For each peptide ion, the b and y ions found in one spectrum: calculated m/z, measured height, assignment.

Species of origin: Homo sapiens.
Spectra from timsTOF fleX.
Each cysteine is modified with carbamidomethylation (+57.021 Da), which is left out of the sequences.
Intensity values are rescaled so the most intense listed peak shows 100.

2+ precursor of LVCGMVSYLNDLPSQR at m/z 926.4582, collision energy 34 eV
(373.190,70) "b3"
(487.262,84) "y4"
(561.252,100) "b5"
(600.346,33) "y5"
(660.321,59) "b6"
(715.373,37) "y6"
(747.353,46) "b7"
(829.416,38) "y7"
(910.416,26) "b8"
(942.500,62) "y8"
(1105.564,66) "y9"
(1137.543,41) "b10"
(1192.596,27) "y10"
(1291.664,36) "y11"
(1365.654,31) "b12"
(1479.726,25) "y13"

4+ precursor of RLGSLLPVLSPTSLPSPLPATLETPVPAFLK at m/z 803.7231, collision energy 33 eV
(369.237,65) "b7²⁺"
(407.265,29) "y3"
(575.355,29) "y5"
(640.414,21) "b6"
(674.424,50) "y6"
(692.398,43) "y13²⁺"
(717.938,41) "b14²⁺"
(771.476,59) "y7"
(836.535,35) "b8"
(872.524,94) "y8"
(889.509,100) "y17²⁺"
(915.048,64) "b18²⁺"
(946.051,91) "y18²⁺"
(949.619,55) "b9"
(1001.567,29) "y9"
(1036.651,22) "b10"
(1234.752,8) "b12"

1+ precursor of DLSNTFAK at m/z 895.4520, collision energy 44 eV
(430.193,14) "b4"
(531.241,100) "b5"
(580.309,33) "y5"
(667.341,38) "y6"
(678.309,28) "b6"
(749.346,21) "b7"
(780.425,29) "y7"

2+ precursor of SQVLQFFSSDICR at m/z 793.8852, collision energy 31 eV
(216.098,83) "b2"
(315.166,59) "b3"
(335.150,36) "y2"
(428.250,62) "b4"
(448.234,62) "y3"
(556.309,59) "b5"
(563.261,60) "y4"
(650.293,73) "y5"
(703.377,75) "b6"
(737.325,69) "y6"
(850.446,72) "b7"
(884.393,69) "y7"
(937.478,16) "b8"
(1024.510,39) "b9"
(1031.462,100) "y8"
(1159.520,28) "y9"
(1252.621,24) "b11"
(1272.604,7) "y10"
(1371.673,20) "y11"
(1412.651,18) "b12"

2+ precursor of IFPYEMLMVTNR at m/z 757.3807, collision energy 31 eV
(390.210,100) "y3"
(620.318,33) "y5"
(650.318,52) "b5"
(733.403,62) "y6"
(1156.549,30) "y9"
(1253.602,42) "y10"

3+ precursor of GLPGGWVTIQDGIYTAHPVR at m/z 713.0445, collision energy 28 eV
(290.172,86) "y5²⁺"
(371.240,57) "y3"
(382.208,19) "b5"
(508.299,57) "y4"
(568.288,84) "b6"
(579.336,58) "y5"
(628.823,94) "y11²⁺"
(667.356,31) "b7"
(680.384,25) "y6"
(685.365,49) "y12²⁺"
(735.889,52) "y13²⁺"
(785.423,54) "y14²⁺"
(843.447,49) "y7"
(878.462,100) "y15²⁺"
(906.973,62) "y16²⁺"
(935.484,41) "y17²⁺"
(956.531,51) "y8"
(984.010,90) "y18²⁺"
(1009.547,24) "b10"
(1013.553,49) "y9"
(1124.573,32) "b11"
(1128.580,38) "y10"
(1256.638,33) "y11"

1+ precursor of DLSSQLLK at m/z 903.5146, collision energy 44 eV
(531.241,44) "b5"
(644.325,50) "b6"
(675.404,100) "y6"
(757.409,8) "b7"
(788.488,7) "y7"

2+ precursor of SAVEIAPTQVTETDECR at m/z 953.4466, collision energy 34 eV
(387.187,51) "b4"
(464.192,45) "y3"
(500.271,100) "b5"
(571.309,50) "b6"
(910.357,27) "y7"
(996.536,33) "b10"
(1335.584,56) "y11"

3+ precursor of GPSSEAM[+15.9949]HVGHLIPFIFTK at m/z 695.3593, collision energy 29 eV
(458.188,45) "b5"
(508.313,69) "y4"
(529.225,67) "b6"
(553.738,88) "b11²⁺"
(610.280,76) "b12²⁺"
(636.379,91) "y11²⁺"
(666.822,94) "b13²⁺"
(752.434,49) "y6"
(788.882,97) "b15²⁺"
(813.945,80) "y14²⁺"
(845.424,79) "b16²⁺"
(865.518,95) "y7"
(878.466,79) "y15²⁺"
(918.959,75) "b17²⁺"
(921.982,100) "y16²⁺"
(965.498,39) "y17²⁺"
(969.409,39) "b10"
(969.483,56) "b18²⁺"
(978.602,23) "y8"
(1219.552,44) "b12"

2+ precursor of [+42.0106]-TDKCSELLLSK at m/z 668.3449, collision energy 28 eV
(234.145,100) "y2"
(347.229,76) "y3"
(460.313,47) "y4"
(573.397,71) "y5"
(763.293,37) "b6"
(876.377,45) "b7"
(989.461,26) "b8"
(1102.545,38) "b9"
(1189.577,13) "b10"

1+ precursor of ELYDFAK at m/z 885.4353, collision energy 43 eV
(243.134,85) "b2"
(365.218,100) "y3"
(406.197,54) "b3"
(480.245,72) "y4"
(521.224,24) "b4"
(643.309,46) "y5"
(668.293,42) "b5"
(739.330,49) "b6"
(756.393,60) "y6"